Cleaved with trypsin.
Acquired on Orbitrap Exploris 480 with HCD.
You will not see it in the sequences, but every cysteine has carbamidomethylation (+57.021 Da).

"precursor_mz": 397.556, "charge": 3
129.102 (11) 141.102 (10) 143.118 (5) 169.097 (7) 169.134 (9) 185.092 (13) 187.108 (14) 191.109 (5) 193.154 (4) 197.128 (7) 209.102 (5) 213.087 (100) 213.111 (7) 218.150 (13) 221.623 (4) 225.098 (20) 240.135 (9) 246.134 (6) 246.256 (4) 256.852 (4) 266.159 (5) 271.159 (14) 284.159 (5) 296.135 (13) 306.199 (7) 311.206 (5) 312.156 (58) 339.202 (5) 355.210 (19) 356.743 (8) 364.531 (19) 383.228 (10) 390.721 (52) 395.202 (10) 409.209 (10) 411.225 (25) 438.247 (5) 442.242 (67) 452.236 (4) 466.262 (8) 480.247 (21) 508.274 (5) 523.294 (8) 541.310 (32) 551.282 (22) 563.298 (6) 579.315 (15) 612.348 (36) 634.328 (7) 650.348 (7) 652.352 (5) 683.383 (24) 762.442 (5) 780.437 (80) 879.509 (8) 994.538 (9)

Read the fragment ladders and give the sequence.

The precursor appears at m/z 397.556 with charge 3+; its neutral mass is 1189.646 Da.

y ions: C-terminus first, starting mass water plus a proton (19.018):
y2 218.150: +199.132 = a mass that would fit A + K
y3 355.210: +137.060 = H
y4 442.242: +87.032 = S
y5 541.310: +99.068 = V
y6 612.348: +71.038 = A
y7 683.383: +71.035 = A
y8 780.437: +97.054 = P
y9 879.509: +99.072 = V
y10 994.538: +115.029 = D
MH+ - last y ion: 196.12 = a mass that would fit P + V

With a proton (1.007) as the starting point, the b ladder from the N-terminus reads:
b2 197.128: +196.121 = a mass that would fit P + V
b3 312.156: +115.028 = D
b4 411.225: +99.069 = V
b5 508.274: +97.049 = P
b6 579.315: +71.041 = A
b7 650.348: +71.033 = A

Combined: {196.121}DVPAAVSH{199.132}. These steps give only the mass of each gap.

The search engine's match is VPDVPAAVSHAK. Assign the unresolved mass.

VP accounts for the 196.121 gap (calc. 196.121).
AK accounts for the 199.132 gap (calc. 199.132).
Its calculated mass is 1189.646 Da, and the precursor gives 1189.646.

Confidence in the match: 0.98
Annotation: {"129.102": "y1-H2O", "141.102": "PA-CO internal", "169.097": "PA internal", "169.134": "a2", "185.092": "PD-CO internal", "187.108": "VS internal", "197.128": "b2", "209.102": "HA internal", "213.087": "PD internal", "213.111": "y4-NH3++", "218.150": "y2", "221.623": "y4++", "225.098": "SH internal", "240.135": "PAA internal", "271.159": "y5++", "284.159": "a3", "296.135": "SHA internal", "312.156": "b3", "339.202": "VPAA internal", "355.210": "y3", "364.531": "y11+++", "383.228": "a4", "390.721": "y8++", "395.202": "AVSH internal", "409.209": "PDVP internal", "411.225": "b4", "442.242": "y4", "480.247": "PDVPA internal", "508.274": "b5", "523.294": "y5-H2O", "541.310": "y5", "551.282": "PDVPAA internal", "563.298": "PAAVSH internal", "579.315": "b6", "612.348": "y6", "650.348": "b7", "683.383": "y7", "780.437": "y8", "879.509": "y9", "994.538": "y10"}